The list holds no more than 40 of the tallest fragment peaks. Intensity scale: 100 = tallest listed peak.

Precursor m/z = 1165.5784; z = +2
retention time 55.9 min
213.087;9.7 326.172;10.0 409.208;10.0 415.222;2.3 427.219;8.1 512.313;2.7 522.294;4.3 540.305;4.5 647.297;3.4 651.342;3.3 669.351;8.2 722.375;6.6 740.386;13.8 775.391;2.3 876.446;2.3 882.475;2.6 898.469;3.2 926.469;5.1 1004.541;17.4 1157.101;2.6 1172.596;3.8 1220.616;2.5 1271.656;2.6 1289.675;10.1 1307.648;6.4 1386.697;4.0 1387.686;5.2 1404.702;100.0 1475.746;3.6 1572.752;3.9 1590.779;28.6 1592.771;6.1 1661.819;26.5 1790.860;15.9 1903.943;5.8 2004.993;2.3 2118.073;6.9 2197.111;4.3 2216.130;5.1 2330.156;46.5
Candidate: PDLTLEAWPSTDKTKREEVD (prob. 99%)
Mods: none
Elemental formula: C101H160N26O37
Mass error: -0.7 ppm
Intensity explained: 90%
Backbone bonds with an ion: 14 of 19
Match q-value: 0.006
Source protein: Amelogenin, X isoform (AMELX, Q99217)
Protein positions: 172-191
Measured neutral mass: 2329.142 Da
Order not shown by the fragments: P1-D2, T11-D12, R16-V19
Marked peaks: y12 = 1404.70, prec = 2330.16, y13 = 1590.78, y14 = 1661.82, y8 = 1004.54, y15 = 1790.86, b7 = 740.39, b3 = 326.17, b4-H2O = 409.21, b2 = 213.09, b6 = 669.35, b4 = 427.22, y18 = 2118.07, b7-H2O = 722.38, y11 = 1307.65, y16 = 1903.94, y12-NH3 = 1387.69, b8 = 926.47, b5 = 540.31, b19 = 2197.11, b5-H2O = 522.29, y12-H2O = 1386.70, y5 = 647.30, b6-H2O = 651.34, a8 = 898.47, y10 = 1220.62, y17 = 2004.99, y7 = 876.45, internal TLEA = 415.22, y6 = 775.39

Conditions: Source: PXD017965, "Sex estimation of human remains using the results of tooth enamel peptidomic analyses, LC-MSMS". organism=Homo sapiens. Sample conditions: material: tooth enamel (archaeological remains). No protease step here; the peptides were measured undigested. Instrument used: Q Exactive.